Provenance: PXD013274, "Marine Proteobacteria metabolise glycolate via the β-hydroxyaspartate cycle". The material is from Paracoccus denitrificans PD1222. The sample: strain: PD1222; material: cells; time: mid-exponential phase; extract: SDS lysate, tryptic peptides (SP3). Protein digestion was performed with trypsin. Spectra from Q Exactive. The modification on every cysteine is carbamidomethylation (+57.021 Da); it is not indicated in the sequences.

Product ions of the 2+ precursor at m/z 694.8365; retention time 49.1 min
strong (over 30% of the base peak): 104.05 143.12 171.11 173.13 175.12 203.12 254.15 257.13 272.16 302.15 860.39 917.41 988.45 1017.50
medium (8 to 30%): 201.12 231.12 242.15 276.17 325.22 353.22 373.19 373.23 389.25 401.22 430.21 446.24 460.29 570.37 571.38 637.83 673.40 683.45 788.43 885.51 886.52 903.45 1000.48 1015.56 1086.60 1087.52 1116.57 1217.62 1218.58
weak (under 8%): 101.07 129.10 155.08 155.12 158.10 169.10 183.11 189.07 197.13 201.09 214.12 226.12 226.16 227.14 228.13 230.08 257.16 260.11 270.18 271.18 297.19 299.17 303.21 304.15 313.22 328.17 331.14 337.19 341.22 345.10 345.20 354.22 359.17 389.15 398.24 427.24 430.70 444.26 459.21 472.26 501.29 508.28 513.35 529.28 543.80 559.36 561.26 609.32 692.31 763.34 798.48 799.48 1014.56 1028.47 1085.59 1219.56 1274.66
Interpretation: AVMVAGPAMDAAER - firm
Monoisotopic mass: 1387.6588 Da | Precursor error: -0.3 ppm | Taxon: Paracoccus denitrificans | Order not fixed by the main ion series: A1-V2, A11-E13
Ion assignments: 104.05 M immonium | 143.12 a2 | 155.08 int(GP) | 169.10 int(PA) | 171.11 b2 | 175.12 y1 | 201.09 int(AE) | 203.12 int(VM-CO) | 226.12 int(AGP) | 228.13 int(VAG) | 231.12 int(VM) | 302.15 b3 | 359.17 int(MVAG) | 373.23 a4 | 389.15 int(AMDA) | 401.22 b4 | 430.70 y8 2+ | 444.26 a5 | 446.24 y4 | 459.21 y9 2+ | 472.26 b5 | 501.29 a6 | 529.28 b6 | 561.26 y5 | 692.31 y6 | 763.34 y7 | 860.39 y8 | 917.41 y9 | 988.45 y10 | 1087.52 y11
Likely also present: IGMAESDLGPLKR, 2+, precursor 693.87. Ions: 303.21 y2 | 373.19 b4 | 513.35 y4 | 570.37 y5 | 798.48 y7 | 885.51 y8 | 1014.56 y9 | 1085.59 y10